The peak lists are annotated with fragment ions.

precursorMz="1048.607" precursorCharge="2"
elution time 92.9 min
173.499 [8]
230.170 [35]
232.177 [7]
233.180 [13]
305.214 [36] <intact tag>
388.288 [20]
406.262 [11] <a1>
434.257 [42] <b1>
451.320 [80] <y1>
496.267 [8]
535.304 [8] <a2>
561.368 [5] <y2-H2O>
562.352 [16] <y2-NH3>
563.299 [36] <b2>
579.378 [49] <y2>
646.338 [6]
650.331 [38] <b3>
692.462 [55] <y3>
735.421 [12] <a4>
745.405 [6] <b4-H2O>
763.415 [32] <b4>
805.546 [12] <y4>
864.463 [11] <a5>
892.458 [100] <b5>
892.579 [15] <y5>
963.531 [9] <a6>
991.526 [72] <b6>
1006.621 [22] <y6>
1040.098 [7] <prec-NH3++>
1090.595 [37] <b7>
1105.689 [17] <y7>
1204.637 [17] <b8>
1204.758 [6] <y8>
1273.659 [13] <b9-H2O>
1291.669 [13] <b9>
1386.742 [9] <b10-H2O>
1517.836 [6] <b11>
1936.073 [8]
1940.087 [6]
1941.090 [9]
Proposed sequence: (+304.21)-EESLEVVNSILQK(+304.21), 99%
Modified residues: a TMTpro tag on the N-terminus and a TMTpro tag on K13; Theoretical neutral mass: 2095.2022 Da; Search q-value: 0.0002; Species: Rattus norvegicus

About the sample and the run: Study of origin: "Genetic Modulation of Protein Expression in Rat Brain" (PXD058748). Species sampled: Rattus norvegicus. The sample: material: whole brain. The protease here was trypsin. Measured on Orbitrap Fusion (HCD).